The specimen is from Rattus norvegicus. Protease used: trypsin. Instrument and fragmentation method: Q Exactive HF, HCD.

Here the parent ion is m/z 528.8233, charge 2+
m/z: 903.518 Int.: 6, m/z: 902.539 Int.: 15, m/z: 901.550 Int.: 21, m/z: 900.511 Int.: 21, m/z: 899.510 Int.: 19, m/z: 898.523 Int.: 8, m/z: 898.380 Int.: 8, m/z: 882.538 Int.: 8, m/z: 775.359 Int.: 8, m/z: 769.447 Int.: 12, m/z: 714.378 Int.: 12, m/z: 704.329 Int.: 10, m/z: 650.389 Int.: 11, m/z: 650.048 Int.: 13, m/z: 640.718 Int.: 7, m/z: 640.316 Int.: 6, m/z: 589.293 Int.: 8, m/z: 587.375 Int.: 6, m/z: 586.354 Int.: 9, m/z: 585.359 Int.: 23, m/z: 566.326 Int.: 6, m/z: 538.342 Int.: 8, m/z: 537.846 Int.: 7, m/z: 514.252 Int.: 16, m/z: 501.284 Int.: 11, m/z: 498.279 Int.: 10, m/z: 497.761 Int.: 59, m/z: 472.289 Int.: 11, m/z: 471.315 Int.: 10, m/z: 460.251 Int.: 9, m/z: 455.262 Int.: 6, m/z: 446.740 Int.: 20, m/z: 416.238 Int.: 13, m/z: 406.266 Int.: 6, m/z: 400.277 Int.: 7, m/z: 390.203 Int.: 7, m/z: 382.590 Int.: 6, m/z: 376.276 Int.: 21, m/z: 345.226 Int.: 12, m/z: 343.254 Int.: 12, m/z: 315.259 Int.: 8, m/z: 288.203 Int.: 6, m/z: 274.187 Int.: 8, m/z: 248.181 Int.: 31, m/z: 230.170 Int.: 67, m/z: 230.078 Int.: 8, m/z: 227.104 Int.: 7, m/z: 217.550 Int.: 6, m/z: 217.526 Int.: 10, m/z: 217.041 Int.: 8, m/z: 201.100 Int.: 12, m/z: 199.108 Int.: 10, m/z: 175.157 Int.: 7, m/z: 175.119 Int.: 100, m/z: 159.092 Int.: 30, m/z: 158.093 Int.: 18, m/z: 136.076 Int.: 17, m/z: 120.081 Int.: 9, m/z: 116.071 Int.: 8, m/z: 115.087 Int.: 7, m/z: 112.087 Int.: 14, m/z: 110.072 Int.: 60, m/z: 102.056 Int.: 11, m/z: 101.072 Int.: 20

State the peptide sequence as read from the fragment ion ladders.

Taking the precursor at m/z 528.8233 with its charge of 2+, we get a neutral mass of 1055.632 Da.

y ions read from the C-terminal end; the starting point is water plus a proton (19.018):
y1 175.119: +156.101 = R
y2 288.203: +113.084 = L/I
y4 472.289: +184.086 = a gap that fits P + S (order open)
From the final y ion to the whole peptide (MH+): 584.35 = a gap (residues unknown)

For the b series, read from the N-terminus and start from a proton (1.007):
b1 343.254: +342.247 = L/I with the terminal +229.16
b2 471.315: +128.061 = Q
b3 585.359: +114.044 = N
b5 769.447: +184.088 = a gap that fits P + S (order open)
b6 882.538: +113.091 = L/I
Subtracting water and the last b ion from MH+: 156.09 = R

These singly charged ions give only part of the sequence: (+229.16)-LQN(184.088 Da)LR. Each L may be isoleucine.

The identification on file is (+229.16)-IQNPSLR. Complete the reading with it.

PS weighs 184.085, for the gap of 184.088.
Whole peptide: calculated 1055.629 Da, measured 1055.632.

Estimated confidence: 0.90
Annotation:
101.072,imm. Q
112.087,imm. R-NH3
158.093,y1-NH3
175.119,y1
230.170,whole tag
288.203,y2
315.259,a1
343.254,b1
455.262,y4-NH3
471.315,b2
472.289,y4
585.359,b3
769.447,b5
882.538,b6